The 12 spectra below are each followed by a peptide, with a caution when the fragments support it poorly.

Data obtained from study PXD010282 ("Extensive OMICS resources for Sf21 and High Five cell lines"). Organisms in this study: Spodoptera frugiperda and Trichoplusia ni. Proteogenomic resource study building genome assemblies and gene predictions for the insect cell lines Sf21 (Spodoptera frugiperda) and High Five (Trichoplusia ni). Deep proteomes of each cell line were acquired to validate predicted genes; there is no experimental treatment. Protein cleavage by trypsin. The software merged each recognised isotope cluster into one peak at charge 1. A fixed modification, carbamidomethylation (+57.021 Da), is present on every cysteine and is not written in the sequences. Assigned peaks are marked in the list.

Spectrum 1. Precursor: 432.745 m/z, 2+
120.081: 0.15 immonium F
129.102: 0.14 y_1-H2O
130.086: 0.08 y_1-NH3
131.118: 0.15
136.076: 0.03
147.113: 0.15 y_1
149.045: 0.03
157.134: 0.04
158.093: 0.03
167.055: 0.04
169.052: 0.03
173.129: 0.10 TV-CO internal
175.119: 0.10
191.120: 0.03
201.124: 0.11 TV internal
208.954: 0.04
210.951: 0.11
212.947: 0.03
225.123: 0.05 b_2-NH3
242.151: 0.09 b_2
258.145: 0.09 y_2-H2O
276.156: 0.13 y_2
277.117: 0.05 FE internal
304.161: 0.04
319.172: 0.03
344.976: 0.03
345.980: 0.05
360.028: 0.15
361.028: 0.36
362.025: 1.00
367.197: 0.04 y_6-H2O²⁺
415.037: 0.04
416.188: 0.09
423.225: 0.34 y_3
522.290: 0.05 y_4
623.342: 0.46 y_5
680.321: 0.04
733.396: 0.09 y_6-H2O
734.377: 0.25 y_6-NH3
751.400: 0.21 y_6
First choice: IQTVFEK (prob. 0.98)

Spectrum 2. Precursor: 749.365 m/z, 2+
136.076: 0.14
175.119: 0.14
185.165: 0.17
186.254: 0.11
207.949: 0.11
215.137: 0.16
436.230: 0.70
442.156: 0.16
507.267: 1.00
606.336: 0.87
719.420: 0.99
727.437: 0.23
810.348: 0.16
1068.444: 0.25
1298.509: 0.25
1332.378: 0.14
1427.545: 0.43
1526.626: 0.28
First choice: unidentified

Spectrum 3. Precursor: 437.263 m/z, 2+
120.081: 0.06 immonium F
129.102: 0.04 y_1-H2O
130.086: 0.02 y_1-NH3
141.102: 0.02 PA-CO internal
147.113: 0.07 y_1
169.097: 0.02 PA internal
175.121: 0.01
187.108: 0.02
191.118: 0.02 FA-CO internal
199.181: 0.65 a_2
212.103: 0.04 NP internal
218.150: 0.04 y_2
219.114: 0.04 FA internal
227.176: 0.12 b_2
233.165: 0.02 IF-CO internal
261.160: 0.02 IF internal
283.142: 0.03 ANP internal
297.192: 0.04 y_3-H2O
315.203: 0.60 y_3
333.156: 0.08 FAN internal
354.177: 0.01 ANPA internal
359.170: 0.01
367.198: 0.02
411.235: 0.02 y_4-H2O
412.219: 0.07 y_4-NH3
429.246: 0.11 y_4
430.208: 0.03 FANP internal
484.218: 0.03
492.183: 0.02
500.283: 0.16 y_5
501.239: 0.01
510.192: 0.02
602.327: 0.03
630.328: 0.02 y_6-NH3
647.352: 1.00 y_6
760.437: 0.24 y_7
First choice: IIFANPAK (prob. 0.99)

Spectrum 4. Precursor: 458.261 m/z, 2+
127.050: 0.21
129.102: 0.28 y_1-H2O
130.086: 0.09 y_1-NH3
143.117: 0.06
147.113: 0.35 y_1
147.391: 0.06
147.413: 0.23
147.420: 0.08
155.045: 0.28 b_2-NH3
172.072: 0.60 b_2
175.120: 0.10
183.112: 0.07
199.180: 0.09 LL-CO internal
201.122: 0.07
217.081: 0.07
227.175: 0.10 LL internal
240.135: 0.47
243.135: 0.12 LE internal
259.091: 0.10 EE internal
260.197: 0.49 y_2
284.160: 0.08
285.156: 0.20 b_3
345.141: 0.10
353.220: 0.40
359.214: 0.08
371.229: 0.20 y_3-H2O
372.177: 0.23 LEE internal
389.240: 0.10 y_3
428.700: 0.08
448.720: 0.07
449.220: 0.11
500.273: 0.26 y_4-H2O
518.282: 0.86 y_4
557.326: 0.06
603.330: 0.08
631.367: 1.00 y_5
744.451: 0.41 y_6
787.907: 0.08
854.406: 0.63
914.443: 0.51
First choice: GNLLEELK (prob. 0.98)

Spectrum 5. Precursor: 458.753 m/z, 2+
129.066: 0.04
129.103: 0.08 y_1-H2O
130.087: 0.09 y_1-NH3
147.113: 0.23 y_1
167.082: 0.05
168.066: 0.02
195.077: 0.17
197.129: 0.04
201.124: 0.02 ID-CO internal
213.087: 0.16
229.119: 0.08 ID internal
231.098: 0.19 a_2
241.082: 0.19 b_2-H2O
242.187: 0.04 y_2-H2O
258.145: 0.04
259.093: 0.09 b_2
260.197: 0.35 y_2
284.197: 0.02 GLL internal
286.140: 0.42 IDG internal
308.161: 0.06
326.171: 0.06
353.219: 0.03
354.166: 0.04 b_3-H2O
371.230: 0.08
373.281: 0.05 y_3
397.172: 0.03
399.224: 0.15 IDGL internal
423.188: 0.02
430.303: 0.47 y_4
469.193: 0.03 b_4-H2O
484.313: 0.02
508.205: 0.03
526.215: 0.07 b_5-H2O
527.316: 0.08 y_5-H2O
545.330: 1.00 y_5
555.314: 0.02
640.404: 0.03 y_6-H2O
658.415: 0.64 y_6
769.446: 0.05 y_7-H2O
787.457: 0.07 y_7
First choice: EEIDGLLK (prob. 0.99)

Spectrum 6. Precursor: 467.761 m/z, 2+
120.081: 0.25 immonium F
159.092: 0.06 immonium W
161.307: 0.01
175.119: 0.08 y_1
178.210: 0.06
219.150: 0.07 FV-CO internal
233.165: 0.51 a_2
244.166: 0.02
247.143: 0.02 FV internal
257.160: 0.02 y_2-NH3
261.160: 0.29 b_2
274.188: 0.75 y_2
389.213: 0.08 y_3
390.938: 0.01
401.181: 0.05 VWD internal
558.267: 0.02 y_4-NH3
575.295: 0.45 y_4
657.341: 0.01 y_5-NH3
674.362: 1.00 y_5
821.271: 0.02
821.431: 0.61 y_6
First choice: IFVWDVR (prob. 0.98)

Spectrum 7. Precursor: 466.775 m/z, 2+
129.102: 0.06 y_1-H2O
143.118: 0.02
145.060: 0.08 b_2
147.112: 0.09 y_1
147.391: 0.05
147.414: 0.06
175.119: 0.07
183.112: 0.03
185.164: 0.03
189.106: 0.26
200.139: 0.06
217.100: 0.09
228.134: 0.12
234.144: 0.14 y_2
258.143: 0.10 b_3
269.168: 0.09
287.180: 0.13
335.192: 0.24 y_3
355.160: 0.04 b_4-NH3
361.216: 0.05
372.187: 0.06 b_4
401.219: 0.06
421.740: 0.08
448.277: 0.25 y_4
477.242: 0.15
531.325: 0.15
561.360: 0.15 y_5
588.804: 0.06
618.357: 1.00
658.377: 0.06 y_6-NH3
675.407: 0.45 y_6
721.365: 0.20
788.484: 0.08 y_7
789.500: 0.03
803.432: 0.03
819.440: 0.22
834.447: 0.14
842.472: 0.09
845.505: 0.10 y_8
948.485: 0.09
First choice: SGLNILTSK (prob. 0.99)

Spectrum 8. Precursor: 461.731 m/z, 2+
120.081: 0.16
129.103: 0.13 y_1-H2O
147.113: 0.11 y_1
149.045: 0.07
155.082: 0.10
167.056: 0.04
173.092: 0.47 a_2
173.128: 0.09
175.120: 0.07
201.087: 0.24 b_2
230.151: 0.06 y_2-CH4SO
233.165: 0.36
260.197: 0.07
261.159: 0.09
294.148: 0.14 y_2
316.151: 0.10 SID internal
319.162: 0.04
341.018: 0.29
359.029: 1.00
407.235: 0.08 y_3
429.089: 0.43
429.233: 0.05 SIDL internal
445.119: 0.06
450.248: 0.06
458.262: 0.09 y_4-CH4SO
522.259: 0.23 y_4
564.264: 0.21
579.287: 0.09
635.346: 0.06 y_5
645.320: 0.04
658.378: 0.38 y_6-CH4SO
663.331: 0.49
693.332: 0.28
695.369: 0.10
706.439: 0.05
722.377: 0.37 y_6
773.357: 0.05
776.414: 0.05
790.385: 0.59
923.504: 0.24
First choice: AESIDLM(ox)K (prob. 0.98)

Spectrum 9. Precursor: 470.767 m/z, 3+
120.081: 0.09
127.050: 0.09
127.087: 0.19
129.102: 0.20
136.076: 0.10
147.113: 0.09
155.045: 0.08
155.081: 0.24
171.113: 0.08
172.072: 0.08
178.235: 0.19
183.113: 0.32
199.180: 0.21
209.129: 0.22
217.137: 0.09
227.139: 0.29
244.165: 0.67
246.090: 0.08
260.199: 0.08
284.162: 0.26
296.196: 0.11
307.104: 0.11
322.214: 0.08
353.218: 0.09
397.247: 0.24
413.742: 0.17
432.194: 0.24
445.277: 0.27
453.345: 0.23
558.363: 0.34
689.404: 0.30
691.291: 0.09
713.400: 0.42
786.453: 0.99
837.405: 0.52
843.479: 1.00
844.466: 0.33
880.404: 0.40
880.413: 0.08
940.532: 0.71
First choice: no reliable match

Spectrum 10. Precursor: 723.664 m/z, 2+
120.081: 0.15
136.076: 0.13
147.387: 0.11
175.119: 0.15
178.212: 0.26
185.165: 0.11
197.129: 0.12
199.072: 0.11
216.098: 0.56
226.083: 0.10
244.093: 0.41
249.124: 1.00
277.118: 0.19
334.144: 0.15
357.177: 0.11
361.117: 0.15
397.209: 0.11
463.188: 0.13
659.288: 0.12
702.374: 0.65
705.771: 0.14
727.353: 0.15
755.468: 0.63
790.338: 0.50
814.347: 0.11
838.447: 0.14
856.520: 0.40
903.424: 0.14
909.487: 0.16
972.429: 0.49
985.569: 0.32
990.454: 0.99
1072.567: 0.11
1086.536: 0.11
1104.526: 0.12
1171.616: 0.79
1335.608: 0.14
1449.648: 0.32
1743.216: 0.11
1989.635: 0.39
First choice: unidentified

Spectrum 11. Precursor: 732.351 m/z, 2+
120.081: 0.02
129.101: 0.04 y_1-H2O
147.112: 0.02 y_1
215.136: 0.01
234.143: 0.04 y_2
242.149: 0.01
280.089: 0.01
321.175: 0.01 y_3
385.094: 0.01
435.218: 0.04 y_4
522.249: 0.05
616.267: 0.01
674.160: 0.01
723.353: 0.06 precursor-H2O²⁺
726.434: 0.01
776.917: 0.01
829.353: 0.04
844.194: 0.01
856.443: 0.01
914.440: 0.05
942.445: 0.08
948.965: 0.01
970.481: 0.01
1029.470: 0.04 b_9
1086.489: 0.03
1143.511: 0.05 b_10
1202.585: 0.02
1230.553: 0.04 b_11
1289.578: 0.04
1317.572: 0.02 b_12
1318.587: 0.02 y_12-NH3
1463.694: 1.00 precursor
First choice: QEEKAKEEGNSSK (prob. 0.55); or anything else (prob. 0.45)

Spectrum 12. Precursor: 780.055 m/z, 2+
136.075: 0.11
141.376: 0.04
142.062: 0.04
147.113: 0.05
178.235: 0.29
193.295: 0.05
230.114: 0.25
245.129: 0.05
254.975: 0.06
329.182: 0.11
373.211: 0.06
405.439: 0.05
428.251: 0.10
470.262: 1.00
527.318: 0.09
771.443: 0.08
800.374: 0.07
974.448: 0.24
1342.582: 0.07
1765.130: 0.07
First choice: no reliable match